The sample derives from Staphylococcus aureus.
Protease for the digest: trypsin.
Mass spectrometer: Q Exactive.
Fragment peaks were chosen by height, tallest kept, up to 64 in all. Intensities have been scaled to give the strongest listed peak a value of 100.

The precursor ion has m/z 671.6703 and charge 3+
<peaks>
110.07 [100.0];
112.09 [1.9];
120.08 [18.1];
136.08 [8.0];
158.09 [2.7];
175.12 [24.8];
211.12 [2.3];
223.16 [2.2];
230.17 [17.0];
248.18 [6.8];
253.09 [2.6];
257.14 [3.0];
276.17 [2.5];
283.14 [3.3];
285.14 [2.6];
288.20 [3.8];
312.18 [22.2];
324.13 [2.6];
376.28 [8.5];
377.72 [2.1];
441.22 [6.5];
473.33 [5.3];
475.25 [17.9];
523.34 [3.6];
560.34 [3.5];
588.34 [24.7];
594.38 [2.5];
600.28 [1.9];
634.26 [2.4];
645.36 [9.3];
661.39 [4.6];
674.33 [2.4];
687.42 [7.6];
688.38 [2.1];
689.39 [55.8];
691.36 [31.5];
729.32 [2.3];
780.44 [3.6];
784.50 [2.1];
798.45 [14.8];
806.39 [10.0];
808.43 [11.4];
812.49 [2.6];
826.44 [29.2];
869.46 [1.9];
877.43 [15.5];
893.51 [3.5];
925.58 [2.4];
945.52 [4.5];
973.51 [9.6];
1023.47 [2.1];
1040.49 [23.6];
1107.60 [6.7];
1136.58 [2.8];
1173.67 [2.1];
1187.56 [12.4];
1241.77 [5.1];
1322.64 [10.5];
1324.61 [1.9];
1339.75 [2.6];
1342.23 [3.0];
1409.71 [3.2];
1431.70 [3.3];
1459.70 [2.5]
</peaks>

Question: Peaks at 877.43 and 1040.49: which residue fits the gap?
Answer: The match is tyrosine (Y): gap 163.06, residue mass 163.06.

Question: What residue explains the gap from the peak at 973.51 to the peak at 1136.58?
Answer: Gap 163.07: tyrosine (Y), residue mass 163.06.

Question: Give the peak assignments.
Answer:
y1 +R 175.12
y2 +H 312.18
y3 +E 441.22
y5 +HI 691.36
y6 +D 806.39
y7 +A 877.43
y8 +Y 1040.49
y9 +F 1187.56
y10 +H 1324.61
b2 +(+229.16)-NM 475.25
b3 +L 588.34
b4 +T 689.39
b5 +H 826.44
b6 +F 973.51
b7 +Y 1136.58
b9 +AD 1322.64
b10 +H 1459.70
y1-NH3 158.09
y5-NH3 674.33
y8-NH3 1023.47
b5-H2O 808.43
a3 560.34
a4 661.39
a5 798.45
a6 945.52
a10 1431.70
int DH 253.09
int HF-CO 257.14
int HF 285.14
int ADH 324.13
immonium H 110.07
immonium R-NH3 112.09
immonium F 120.08
immonium Y 136.08
tag ion 230.17

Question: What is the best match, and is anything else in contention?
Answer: (+229.16)-NMLTHFYADHIEHR
Probability correct: 0.99